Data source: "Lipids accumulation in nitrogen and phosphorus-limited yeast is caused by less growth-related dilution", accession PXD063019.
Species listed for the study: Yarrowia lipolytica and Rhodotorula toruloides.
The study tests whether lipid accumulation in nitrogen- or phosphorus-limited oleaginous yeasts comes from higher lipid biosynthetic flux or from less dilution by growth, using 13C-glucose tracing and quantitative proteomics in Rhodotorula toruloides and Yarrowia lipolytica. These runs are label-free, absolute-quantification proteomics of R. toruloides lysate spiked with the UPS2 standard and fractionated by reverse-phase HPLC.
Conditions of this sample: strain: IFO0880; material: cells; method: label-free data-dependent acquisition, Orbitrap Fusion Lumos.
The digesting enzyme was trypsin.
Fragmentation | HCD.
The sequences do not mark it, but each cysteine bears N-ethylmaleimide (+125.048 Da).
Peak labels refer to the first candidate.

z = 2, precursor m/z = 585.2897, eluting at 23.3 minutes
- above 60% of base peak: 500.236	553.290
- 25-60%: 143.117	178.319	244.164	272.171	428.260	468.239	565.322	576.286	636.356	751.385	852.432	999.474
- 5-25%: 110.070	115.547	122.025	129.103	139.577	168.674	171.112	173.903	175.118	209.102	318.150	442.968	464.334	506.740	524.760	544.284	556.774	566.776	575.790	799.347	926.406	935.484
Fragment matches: 175.118 y_1 +R; 272.171 y_2 +P; 428.260 y_4 +GV; 565.322 y_5 +H; 636.356 y_6 +A; 751.385 y_7 +D; 852.432 y_8 +T; 999.474 y_9 +M(ox); 500.236 y_9(2+); 556.774 y_10(2+) +I; 171.112 b_2 +GI; 318.150 b_3 +M(ox); 799.347 b_8; 468.239 y_9-CH4SO(2+); 143.117 a_2; 553.290 p-CH4SO(2+); 576.286 p-H2O(2+); 209.102 internal-AH; 110.070 Imm-H
Plausible peptides:
* GIM(ox)TDAHGVPR	99%
Mods: oxidation on M3
Theoretical neutral mass: 1168.5659 Da
Error: -0.9 ppm
Bonds covered: 10 of 10
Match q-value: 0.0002